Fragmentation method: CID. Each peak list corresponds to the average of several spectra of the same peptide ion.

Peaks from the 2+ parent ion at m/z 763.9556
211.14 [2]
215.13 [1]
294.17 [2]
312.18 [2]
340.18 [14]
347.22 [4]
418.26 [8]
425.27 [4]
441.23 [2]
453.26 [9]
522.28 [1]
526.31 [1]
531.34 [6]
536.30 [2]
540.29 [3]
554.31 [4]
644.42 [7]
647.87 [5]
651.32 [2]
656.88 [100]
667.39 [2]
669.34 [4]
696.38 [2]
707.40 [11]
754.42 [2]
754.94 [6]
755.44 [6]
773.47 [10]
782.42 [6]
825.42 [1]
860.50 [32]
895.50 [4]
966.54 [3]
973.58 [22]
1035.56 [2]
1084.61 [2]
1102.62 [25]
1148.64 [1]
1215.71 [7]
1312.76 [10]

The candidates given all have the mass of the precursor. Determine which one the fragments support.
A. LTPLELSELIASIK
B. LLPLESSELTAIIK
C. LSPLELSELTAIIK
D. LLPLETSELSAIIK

LTPLELSELIASIK, candidate A.

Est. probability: 99%
What each peak is: 211.14 is internal PL | 215.13 is b2 | 294.17 is b3-H2O | 312.18 is b3 | 340.18 is internal PLE | 347.22 is y3 | 418.26 is y4 | 425.27 is b4 | 441.23 is internal TPLE | 453.26 is internal PLEL | 526.31 is a5 | 531.34 is y5 | 536.30 is b5-H2O | 540.29 is internal PLELS | 554.31 is b5 | 644.42 is y6 | 647.87 is y12-H2O++ | 656.88 is y12++ | 667.39 is b6 | 669.34 is internal PLELSE | 707.40 is y13++ | 754.42 is b7 | 754.94 is parent-H2O++ | 755.44 is parent-H2O++ isotope | 773.47 is y7 | 860.50 is y8 | 973.58 is y9 | 1084.61 is y10-H2O | 1102.62 is y10 | 1215.71 is y11 | 1312.76 is y12